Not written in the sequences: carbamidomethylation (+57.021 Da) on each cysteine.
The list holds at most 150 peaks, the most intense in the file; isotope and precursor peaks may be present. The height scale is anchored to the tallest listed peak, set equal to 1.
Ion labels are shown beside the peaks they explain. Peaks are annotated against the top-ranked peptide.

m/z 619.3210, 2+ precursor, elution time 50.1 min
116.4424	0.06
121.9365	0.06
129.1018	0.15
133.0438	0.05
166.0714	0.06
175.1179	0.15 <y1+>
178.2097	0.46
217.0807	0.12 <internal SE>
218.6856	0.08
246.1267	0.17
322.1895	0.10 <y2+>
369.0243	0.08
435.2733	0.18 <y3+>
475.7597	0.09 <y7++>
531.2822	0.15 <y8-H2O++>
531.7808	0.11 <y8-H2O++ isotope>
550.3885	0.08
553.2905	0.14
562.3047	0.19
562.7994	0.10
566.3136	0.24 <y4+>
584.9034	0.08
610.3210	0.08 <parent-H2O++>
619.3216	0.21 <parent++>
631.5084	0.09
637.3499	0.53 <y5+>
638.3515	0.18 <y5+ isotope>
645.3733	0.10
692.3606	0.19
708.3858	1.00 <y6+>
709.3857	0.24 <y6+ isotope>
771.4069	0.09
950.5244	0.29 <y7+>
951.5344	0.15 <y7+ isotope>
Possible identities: {"ASEK(gg)AAMLFR": "99%"}
Mods: a diglycine remnant of ubiquitin on K4 | Theoretical neutral mass: 1236.6285 Da | Mass error: -0.8 ppm | Share of listed intensity explained: 63% | Source protein: Phosphoinositide 3-kinase regulatory subunit 4 (PIK3R4, Q99570) | Location: 94-103 | Organism: Homo sapiens | Neutral mass: 1236.627 Da | Order taken from the database: A1-E3

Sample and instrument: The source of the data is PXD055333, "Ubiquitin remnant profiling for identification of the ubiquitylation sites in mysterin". Species: Homo sapiens. The sample: strain: HEK293T; material: cells; genotype: mysterin RING finger mutant (H4014N) overexpression; extract: K-ε-GG ubiquitin remnant peptide enrichment. Proteolysis: trypsin. For these measurements the instrument was Orbitrap Fusion Lumos and fragmentation was done by HCD.